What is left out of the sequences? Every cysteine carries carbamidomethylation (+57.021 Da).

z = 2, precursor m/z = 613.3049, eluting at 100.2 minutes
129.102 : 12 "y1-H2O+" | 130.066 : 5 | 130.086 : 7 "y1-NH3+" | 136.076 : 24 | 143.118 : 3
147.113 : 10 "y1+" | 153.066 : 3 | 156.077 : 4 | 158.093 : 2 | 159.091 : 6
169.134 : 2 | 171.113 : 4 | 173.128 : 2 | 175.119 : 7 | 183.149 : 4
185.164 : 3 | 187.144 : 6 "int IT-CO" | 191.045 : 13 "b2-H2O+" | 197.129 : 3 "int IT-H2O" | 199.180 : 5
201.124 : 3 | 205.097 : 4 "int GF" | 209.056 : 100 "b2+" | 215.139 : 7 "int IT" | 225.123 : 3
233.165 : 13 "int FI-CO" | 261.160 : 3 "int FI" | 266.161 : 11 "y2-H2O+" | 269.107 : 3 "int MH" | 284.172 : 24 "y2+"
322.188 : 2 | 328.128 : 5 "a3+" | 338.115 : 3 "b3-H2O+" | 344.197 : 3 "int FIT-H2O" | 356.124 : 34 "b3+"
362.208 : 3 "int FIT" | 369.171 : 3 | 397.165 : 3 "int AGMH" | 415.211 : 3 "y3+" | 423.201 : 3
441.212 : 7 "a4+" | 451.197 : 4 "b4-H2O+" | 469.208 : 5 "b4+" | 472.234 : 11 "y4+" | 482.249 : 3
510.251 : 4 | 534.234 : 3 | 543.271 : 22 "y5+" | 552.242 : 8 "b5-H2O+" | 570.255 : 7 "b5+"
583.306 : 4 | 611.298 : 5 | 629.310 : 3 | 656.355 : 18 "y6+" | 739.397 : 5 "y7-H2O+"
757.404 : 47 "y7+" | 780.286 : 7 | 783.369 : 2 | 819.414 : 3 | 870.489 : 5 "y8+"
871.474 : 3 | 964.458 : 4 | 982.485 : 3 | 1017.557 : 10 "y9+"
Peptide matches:
1) EGFITIAGMHK + a sodium ion in place of a proton (+21.982 Da) (site open): 0.90
Protein match: Short-chain dehydrogenase/reductase (BmSDR1, D4Q9I1); Residues: 27-37; Observed mass: 1224.595 Da

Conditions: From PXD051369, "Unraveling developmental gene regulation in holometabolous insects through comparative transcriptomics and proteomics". The sample was prepared from Bombyx mori. Sample conditions: material: whole animal; time: egg, freshly laid (white); stage: egg. Digested with trypsin. Fragmentation by HCD; spectra measured on Orbitrap Exploris 480.